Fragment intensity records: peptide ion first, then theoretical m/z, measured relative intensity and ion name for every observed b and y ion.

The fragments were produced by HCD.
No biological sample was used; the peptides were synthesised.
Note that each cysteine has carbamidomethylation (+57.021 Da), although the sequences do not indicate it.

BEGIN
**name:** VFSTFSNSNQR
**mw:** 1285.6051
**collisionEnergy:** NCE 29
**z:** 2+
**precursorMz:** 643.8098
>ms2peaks
(175.119 m/z, 5) "y1"
(247.144 m/z, 41) "b2"
(303.178 m/z, 3) "y2"
(334.176 m/z, 10) "b3"
(417.220 m/z, 15) "y3"
(426.702 m/z, 6) "y7^2"
(435.224 m/z, 2) "b4"
(477.225 m/z, 2) "y8^2"
(504.252 m/z, 11) "y4"
(520.741 m/z, 3) "y9^2"
(582.292 m/z, 1) "b5"
(594.276 m/z, 4) "y10^2"
(618.295 m/z, 18) "y5"
(705.327 m/z, 61) "y6"
(852.396 m/z, 48) "y7"
(953.444 m/z, 31) "y8"
(1040.476 m/z, 100) "y9"
(1187.544 m/z, 7) "y10"
END

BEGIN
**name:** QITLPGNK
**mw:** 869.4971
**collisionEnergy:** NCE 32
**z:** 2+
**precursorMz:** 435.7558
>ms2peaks
(147.113 m/z, 5) "y1"
(208.119 m/z, 1) "y4^2"
(242.150 m/z, 3) "b2"
(261.156 m/z, 8) "y2"
(318.177 m/z, 9) "y3"
(415.230 m/z, 100) "y4"
(528.314 m/z, 6) "y5"
(629.362 m/z, 16) "y6"
(742.446 m/z, 1) "y7"
END

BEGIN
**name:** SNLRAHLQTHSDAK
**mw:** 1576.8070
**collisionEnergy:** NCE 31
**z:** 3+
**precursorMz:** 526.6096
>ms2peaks
(147.113 m/z, 14) "y1"
(202.082 m/z, 4) "b2"
(218.150 m/z, 56) "y2"
(329.661 m/z, 2) "y6^2"
(333.177 m/z, 2) "y3"
(340.185 m/z, 13) "b6^2"
(393.691 m/z, 1) "y7^2"
(396.727 m/z, 7) "b7^2"
(420.209 m/z, 5) "y4"
(450.233 m/z, 8) "y8^2"
(460.757 m/z, 12) "b8^2"
(471.267 m/z, 2) "b4"
(511.281 m/z, 4) "b9^2"
(542.305 m/z, 2) "b5"
(557.268 m/z, 6) "y5"
(579.810 m/z, 5) "b10^2"
(623.326 m/z, 4) "b11^2"
(632.331 m/z, 3) "y11^2"
(658.315 m/z, 15) "y6"
(679.363 m/z, 29) "b6"
(680.839 m/z, 100) "b12^2"
(688.873 m/z, 5) "y12^2"
(716.358 m/z, 15) "b13^2"
(786.374 m/z, 8) "y7"
(792.448 m/z, 10) "b7"
(899.458 m/z, 4) "y8"
(920.506 m/z, 6) "b8"
(1021.554 m/z, 4) "b9"
END

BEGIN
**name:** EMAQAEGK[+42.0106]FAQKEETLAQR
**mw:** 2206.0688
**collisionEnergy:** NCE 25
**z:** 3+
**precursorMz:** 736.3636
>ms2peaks
(175.119 m/z, 1) "y1"
(261.090 m/z, 12) "b2"
(303.178 m/z, 1) "y2"
(332.127 m/z, 5) "b3"
(374.215 m/z, 4) "y3"
(460.186 m/z, 4) "b4"
(487.299 m/z, 3) "y4"
(487.767 m/z, 6) "y8^2"
(531.223 m/z, 4) "b5"
(551.796 m/z, 3) "y9^2"
(587.315 m/z, 7) "y10^2"
(588.346 m/z, 7) "y5"
(660.266 m/z, 2) "b6"
(660.849 m/z, 13) "y11^2"
(717.389 m/z, 4) "y6"
(745.902 m/z, 6) "y12^2"
(774.412 m/z, 57) "y13^2"
(838.934 m/z, 62) "y14^2"
(846.432 m/z, 5) "y7"
(874.452 m/z, 100) "y15^2"
(938.482 m/z, 27) "y16^2"
(974.000 m/z, 47) "y17^2"
(1102.585 m/z, 1) "y9"
(1173.622 m/z, 1) "y10"
END

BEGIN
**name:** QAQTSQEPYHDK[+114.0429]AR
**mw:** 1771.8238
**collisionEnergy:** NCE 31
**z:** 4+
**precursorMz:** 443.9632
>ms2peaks
(175.119 m/z, 6) "y1"
(200.103 m/z, 7) "b2"
(246.156 m/z, 5) "y2"
(328.162 m/z, 9) "b3"
(334.170 m/z, 11) "y7^3"
(370.694 m/z, 44) "y5^2"
(429.209 m/z, 12) "b4"
(452.225 m/z, 18) "y6^2"
(488.294 m/z, 15) "y3"
(500.752 m/z, 100) "y7^2"
(516.241 m/z, 5) "b5"
(565.273 m/z, 8) "y8^2"
(603.321 m/z, 33) "y4"
(629.302 m/z, 5) "y9^2"
(644.300 m/z, 4) "b6"
(672.818 m/z, 4) "y10^2"
(723.342 m/z, 3) "y11^2"
(740.380 m/z, 29) "y5"
(903.443 m/z, 12) "y6"
(1000.496 m/z, 12) "y7"
END

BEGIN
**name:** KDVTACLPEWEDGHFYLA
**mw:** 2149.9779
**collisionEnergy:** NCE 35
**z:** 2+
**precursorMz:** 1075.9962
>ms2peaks
(203.139 m/z, 15) "y2"
(244.129 m/z, 93) "b2"
(343.198 m/z, 78) "b3"
(444.245 m/z, 28) "b4"
(513.271 m/z, 3) "y4"
(515.282 m/z, 54) "b5"
(650.330 m/z, 26) "y5"
(675.313 m/z, 60) "b6"
(707.351 m/z, 13) "y6"
(788.397 m/z, 100) "b7"
(819.865 m/z, 75) "b14^2"
(822.378 m/z, 12) "y7"
(885.450 m/z, 4) "b8"
(893.399 m/z, 24) "b15^2"
(951.421 m/z, 7) "y8"
(974.930 m/z, 8) "b16^2"
(1014.492 m/z, 20) "b9"
(1137.500 m/z, 13) "y9"
(1200.572 m/z, 10) "b10"
(1329.614 m/z, 4) "b11"
(1363.595 m/z, 34) "y11"
(1444.641 m/z, 5) "b12"
(1501.663 m/z, 10) "b13"
END

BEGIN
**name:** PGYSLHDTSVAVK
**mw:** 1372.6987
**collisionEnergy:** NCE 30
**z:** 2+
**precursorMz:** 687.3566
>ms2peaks
(147.113 m/z, 69) "y1"
(155.081 m/z, 38) "b2"
(246.181 m/z, 50) "y2"
(317.218 m/z, 31) "y3"
(318.145 m/z, 31) "b3"
(405.177 m/z, 25) "b4"
(416.287 m/z, 6) "y4"
(428.730 m/z, 12) "y8^2"
(479.717 m/z, 31) "b9^2"
(503.319 m/z, 12) "y5"
(518.261 m/z, 12) "b5"
(528.788 m/z, 12) "y10^2"
(529.251 m/z, 25) "b10^2"
(564.770 m/z, 50) "b11^2"
(604.366 m/z, 25) "y6"
(610.320 m/z, 38) "y11^2"
(614.304 m/z, 6) "b12^2"
(638.830 m/z, 56) "y12^2"
(655.320 m/z, 31) "b6"
(719.393 m/z, 50) "y7"
(770.347 m/z, 19) "b7"
(856.452 m/z, 100) "y8"
(871.394 m/z, 12) "b8"
(958.427 m/z, 25) "b9"
(969.536 m/z, 31) "y9"
(1056.568 m/z, 38) "y10"
(1057.495 m/z, 31) "b10"
(1128.532 m/z, 88) "b11"
(1219.632 m/z, 6) "y11"
(1227.600 m/z, 38) "b12"
(1276.653 m/z, 19) "y12"
END

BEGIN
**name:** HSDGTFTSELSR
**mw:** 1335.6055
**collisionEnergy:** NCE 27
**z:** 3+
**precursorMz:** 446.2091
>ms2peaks
(175.119 m/z, 14) "y1"
(225.098 m/z, 11) "b2"
(262.151 m/z, 23) "y2"
(296.158 m/z, 4) "y5^2"
(340.125 m/z, 3) "b3"
(346.682 m/z, 4) "y6^2"
(373.659 m/z, 9) "b7^2"
(375.235 m/z, 56) "y3"
(397.147 m/z, 7) "b4"
(498.194 m/z, 53) "b5"
(504.278 m/z, 47) "y4"
(591.310 m/z, 100) "y5"
(645.263 m/z, 42) "b6"
(692.357 m/z, 44) "y6"
(746.310 m/z, 6) "b7"
(833.342 m/z, 2) "b8"
(839.426 m/z, 3) "y7"
(962.385 m/z, 5) "b9"
END

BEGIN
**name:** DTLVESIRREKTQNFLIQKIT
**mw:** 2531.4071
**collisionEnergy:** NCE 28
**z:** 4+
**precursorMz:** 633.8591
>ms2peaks
(120.066 m/z, 36) "y1"
(217.082 m/z, 64) "b2"
(233.150 m/z, 36) "y2"
(301.697 m/z, 21) "y5^2"
(330.166 m/z, 21) "b3"
(361.245 m/z, 29) "y3"
(489.303 m/z, 43) "y4"
(600.323 m/z, 14) "b10^2"
(602.387 m/z, 100) "y5"
(606.655 m/z, 29) "b15^3"
(644.350 m/z, 36) "b16^3"
(682.044 m/z, 21) "b17^3"
(715.471 m/z, 43) "y6"
(724.731 m/z, 29) "b18^3"
(735.090 m/z, 21) "y18^3"
(767.429 m/z, 43) "b19^3"
(772.785 m/z, 43) "y19^3"
(778.923 m/z, 14) "b13^2"
(805.124 m/z, 21) "b20^3"
(835.945 m/z, 21) "b14^2"
(909.479 m/z, 29) "b15^2"
(966.021 m/z, 36) "b16^2"
(1022.563 m/z, 29) "b17^2"
(1086.592 m/z, 29) "b18^2"
END

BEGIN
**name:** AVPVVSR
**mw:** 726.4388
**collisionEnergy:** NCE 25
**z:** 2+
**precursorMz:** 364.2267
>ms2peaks
(171.113 m/z, 6) "b2"
(262.151 m/z, 2) "y2"
(279.174 m/z, 100) "y5^2"
(361.219 m/z, 21) "y3"
(460.288 m/z, 10) "y4"
(557.341 m/z, 31) "y5"
END

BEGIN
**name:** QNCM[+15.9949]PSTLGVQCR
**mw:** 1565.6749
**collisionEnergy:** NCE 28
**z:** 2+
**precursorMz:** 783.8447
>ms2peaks
(175.119 m/z, 3) "y1"
(243.109 m/z, 8) "b2"
(335.150 m/z, 7) "y2"
(403.139 m/z, 8) "b3"
(463.208 m/z, 22) "y3"
(509.261 m/z, 7) "y9^2"
(550.175 m/z, 11) "b4"
(562.277 m/z, 5) "y4"
(582.779 m/z, 4) "y10^2"
(619.298 m/z, 38) "y5"
(662.794 m/z, 12) "y11^2"
(732.382 m/z, 15) "y6"
(833.430 m/z, 12) "y7"
(920.462 m/z, 7) "y8"
(1017.515 m/z, 100) "y9"
(1164.550 m/z, 10) "y10"
(1324.581 m/z, 7) "y11"
END

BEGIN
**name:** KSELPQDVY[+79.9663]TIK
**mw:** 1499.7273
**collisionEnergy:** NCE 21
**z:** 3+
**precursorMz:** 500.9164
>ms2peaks
(147.113 m/z, 7) "y1"
(216.134 m/z, 1) "b2"
(260.197 m/z, 4) "y2"
(278.160 m/z, 10) "b5^2"
(302.641 m/z, 1) "y4^2"
(342.190 m/z, 28) "b6^2"
(345.177 m/z, 7) "b3"
(352.175 m/z, 18) "y5^2"
(361.245 m/z, 8) "y3"
(399.703 m/z, 28) "b7^2"
(409.688 m/z, 22) "y6^2"
(449.237 m/z, 6) "b8^2"
(458.261 m/z, 94) "b4"
(473.718 m/z, 1) "y7^2"
(522.244 m/z, 53) "y8^2"
(555.314 m/z, 21) "b5"
(570.752 m/z, 3) "b9^2"
(578.786 m/z, 5) "y9^2"
(604.274 m/z, 93) "y4"
(621.276 m/z, 1) "b10^2"
(683.372 m/z, 16) "b6"
(703.343 m/z, 34) "y5"
(798.399 m/z, 42) "b7"
(818.370 m/z, 100) "y6"
(946.428 m/z, 3) "y7"
END